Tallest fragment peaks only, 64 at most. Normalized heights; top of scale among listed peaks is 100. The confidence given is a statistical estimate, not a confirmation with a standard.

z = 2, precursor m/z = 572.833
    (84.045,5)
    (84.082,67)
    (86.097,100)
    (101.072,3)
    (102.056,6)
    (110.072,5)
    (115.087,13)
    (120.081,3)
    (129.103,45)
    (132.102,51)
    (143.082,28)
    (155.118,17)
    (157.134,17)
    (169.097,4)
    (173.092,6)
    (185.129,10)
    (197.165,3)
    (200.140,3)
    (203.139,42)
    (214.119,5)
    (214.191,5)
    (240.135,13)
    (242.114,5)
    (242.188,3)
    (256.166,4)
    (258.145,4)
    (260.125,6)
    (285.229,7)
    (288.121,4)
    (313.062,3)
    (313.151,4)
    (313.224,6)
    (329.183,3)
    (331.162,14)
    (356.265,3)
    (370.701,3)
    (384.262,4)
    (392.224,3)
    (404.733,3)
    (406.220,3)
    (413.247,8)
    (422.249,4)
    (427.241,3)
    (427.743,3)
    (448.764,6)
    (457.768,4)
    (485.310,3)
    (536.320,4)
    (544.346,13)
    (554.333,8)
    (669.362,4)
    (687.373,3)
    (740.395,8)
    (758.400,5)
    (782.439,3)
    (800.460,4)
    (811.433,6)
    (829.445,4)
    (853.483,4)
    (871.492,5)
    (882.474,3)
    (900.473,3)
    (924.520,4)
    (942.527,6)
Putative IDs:
1. EKEKTAIAAAL 0.99
Explained intensity: 53% | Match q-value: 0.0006 | Source protein: OmpA-like domain-containing protein (NITMOv2_2507, A0A0K2GD97) | Neutral mass: 1143.651 Da | Residues whose order the peaks leave open: E1-K2, E3-A6
Peak annotations: immonium E-H2O (84.045), immonium K-NH3 (84.082), immonium L/I (86.097), a1 (102.056), y1 (132.102), y2-H2O (185.129), y2 (203.139), int AAA (214.119), b2-H2O (240.135), y3-H2O (256.166), b2 (258.145), b8-H2O 2+ (427.241), b8-H2O 2+ 13C (427.743), b6-H2O (669.362), b6 (687.373), b7-H2O (782.439), b7 (800.460), b8-H2O (853.483), b8 (871.492), b9-H2O (924.520), b9 (942.527)

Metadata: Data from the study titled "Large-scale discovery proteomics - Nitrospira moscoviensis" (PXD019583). Sample source (organism): Nitrospira moscoviensis. Experimental condition: strain: M-1; genome: NZ_CP011801.1; material: cells; medium: NOB mineral salts medium with nitrite; setting: membrane bioreactor, steady state; extract: membrane protein fraction (DDM solubilised). The protease here was chymotrypsin. Run on Q Exactive.